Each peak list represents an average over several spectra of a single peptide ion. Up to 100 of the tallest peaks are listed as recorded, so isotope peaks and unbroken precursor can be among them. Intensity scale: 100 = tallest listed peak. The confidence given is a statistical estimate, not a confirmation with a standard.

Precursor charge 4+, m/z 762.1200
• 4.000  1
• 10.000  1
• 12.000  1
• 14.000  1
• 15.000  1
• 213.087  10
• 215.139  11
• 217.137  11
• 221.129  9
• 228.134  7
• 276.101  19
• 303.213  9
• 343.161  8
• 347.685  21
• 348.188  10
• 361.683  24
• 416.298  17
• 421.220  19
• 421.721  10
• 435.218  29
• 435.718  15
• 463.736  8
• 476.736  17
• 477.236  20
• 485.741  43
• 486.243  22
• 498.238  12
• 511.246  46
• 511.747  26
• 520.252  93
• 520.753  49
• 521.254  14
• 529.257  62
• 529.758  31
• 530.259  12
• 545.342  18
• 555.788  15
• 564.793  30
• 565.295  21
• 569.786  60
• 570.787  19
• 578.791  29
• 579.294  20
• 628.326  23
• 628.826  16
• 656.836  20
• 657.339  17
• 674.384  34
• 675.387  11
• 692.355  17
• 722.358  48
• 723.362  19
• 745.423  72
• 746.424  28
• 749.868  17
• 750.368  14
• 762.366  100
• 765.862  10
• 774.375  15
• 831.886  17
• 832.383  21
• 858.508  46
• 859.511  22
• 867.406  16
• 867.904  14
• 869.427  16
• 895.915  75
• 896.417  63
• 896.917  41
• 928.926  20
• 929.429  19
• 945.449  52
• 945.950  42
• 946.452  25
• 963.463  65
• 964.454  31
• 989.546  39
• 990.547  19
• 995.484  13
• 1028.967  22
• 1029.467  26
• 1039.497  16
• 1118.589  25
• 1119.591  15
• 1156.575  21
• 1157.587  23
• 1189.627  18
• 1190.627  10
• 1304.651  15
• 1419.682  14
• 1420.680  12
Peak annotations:
* 303.213 = y2 +RK
* 416.298 = y3 +L
* 545.342 = y4 +E
* 674.384 = y5 +E
* 745.423 = y6 +A
* 858.508 = y7 +L
* 989.546 = y8 +M
* 1118.589 = y9 +E
* 1189.627 = y10 +A
* 1304.651 = y11 +D
* 1419.682 = y12 +D
* 774.375 = y13++ +Q
* 831.886 = y14++ +D
* 867.406 = y15++ +A
* 895.915 = y16++ +G
* 945.449 = y17++ +V
* 722.358 = b6
* 361.683 = b6++
* 869.427 = b7 +F
* 435.218 = b7++
* 485.741 = b8++ +T
* 529.257 = b9++ +S
* 1156.575 = b10 +V
* 578.791 = b10++
* 628.326 = b11++ +V
* 656.836 = b12++ +G
* 692.355 = b13++ +A
* 749.868 = b14++ +D
* 928.926 = b17++ +QDD
* 1028.967 = b19++ +AE
* 765.862 = y13-NH3++
* 476.736 = b8-H2O++
* 1039.497 = b9-H2O
* 520.252 = b9-H2O++
* 569.786 = b10-H2O++
* 228.134 = internal-VGA
* 343.161 = internal-VGAD
* 435.718 = b7++ isotope
* 477.236 = b8-H2O++ isotope
* 486.243 = b8++ isotope
* 520.753 = b9-H2O++ isotope
* 521.254 = b9-H2O++ 2nd isotope
* 529.758 = b9++ isotope
* 530.259 = b9++ 2nd isotope
* 579.294 = b10++ isotope
* 628.826 = b11++ isotope
* 657.339 = b12++ isotope
* 675.387 = y5 isotope
* 723.362 = b6 isotope
* 746.424 = y6 isotope
* 750.368 = b14++ isotope
* 832.383 = y14++ isotope
* 859.511 = y7 isotope
* 867.904 = y15++ isotope
* 896.417 = y16++ isotope
* 896.917 = y16++ 2nd isotope
* 929.429 = b17++ isotope
* 945.950 = y17++ isotope
* 946.452 = y17++ 2nd isotope
* 990.547 = y8 isotope
* 1029.467 = b19++ isotope
* 1119.591 = y9 isotope
* 1157.587 = b10 isotope
* 1190.627 = y10 isotope
* 1420.680 = y12 isotope
Proposed peptide: ALDREHFTSVVGADQDDAEMLAEELRK
Est. probability: 99%
Next best: none found
PTMs: none; Formula: C128H205N37O47S; Monoisotopic mass: 3044.4509 Da; Bond coverage: 20 of 26; Stretches of unproven order: A1-H6, R26-K27

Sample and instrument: Sample origin: Escherichia coli. The spectra were recorded with HCD fragmentation.